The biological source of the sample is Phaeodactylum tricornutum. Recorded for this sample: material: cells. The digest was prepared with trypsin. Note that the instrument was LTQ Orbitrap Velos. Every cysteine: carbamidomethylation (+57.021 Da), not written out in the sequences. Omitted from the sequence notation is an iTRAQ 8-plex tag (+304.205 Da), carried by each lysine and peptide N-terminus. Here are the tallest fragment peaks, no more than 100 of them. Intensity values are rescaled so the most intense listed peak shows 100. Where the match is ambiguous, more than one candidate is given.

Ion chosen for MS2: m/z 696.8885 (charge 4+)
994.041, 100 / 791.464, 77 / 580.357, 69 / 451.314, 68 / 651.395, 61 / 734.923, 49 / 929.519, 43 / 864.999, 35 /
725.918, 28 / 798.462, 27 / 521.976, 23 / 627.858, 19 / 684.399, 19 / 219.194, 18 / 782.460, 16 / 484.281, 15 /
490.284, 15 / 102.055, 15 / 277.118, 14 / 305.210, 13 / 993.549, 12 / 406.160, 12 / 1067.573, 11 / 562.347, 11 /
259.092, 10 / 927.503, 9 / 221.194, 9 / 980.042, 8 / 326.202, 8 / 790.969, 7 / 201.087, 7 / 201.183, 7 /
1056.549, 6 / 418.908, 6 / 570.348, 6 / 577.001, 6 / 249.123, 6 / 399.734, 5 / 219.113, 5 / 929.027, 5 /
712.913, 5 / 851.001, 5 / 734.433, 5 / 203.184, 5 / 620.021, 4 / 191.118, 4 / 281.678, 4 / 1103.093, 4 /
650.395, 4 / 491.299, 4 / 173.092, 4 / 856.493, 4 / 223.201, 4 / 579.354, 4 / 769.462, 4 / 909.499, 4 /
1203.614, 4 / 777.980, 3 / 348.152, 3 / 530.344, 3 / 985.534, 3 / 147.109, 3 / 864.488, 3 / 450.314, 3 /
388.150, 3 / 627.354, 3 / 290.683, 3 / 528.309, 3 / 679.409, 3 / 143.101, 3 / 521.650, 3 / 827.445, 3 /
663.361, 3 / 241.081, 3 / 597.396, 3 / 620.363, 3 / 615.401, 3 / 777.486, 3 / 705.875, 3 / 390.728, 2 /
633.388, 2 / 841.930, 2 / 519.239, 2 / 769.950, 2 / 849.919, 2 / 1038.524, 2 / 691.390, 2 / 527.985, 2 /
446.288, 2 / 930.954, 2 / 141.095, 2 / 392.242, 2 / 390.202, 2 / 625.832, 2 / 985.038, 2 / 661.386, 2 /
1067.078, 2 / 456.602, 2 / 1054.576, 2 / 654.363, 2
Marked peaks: 451.314 y1 +K, 580.357 y2 +E, 290.683 y2^2+, 651.395 y3 +A, 326.202 y3^2+, 798.462 y4 +F, 399.734 y4^2+, 927.503 y5 +E, 1056.549 y6 +E, 1203.614 y7 +F, 392.242 b1 +S, 570.348 b5^2+, 627.858 b6^2+ +D, 684.399 b7^2+ +L, 734.923 b8^2+ +T, 791.464 b9^2+ +L, 864.999 b10^2+ +F, 929.519 b11^2+ +E, 994.041 b12^2+ +E, 1067.573 b13^2+ +F, 1103.093 b14^2+ +A, 562.347 y2-18, 281.678 y2-18^2+, 633.388 y3-18, 390.728 y4-18^2+, 909.499 y5-18, 725.918 b8-18^2+, 782.460 b9-18^2+, 856.493 b10-17^2+, 985.038 b12-18^2+, 985.534 b12-17^2+, 173.092 int AE-28, 191.118 int FA-28, 201.087 int AE, 219.113 int FA, 241.081 int EE-18, 249.123 int FE-28, 259.092 int EE, 277.118 int FE, 348.152 int EFA, 388.150 int FEE-18, 390.202 int LFE, 406.160 int FEE, 519.239 int LFEE, 102.055 E immonium, 305.210 cleaved tag
Best match: SVSEKDLTLFEEFAEK
Confidence: 99%
PTMs: only the fixed ones
Elemental formula: C105[13C]21H202N27[15N]3O39
Calculated monoisotopic mass: 2783.5361 Da
Precursor error: -4.0 ppm
Matched intensity: 76%
Cleavages seen: 12 of 15
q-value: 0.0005
Source protein: Cell division cycle protein 48 (sCdc48, B7G1T3)
Residues: 879-894
Species: Phaeodactylum tricornutum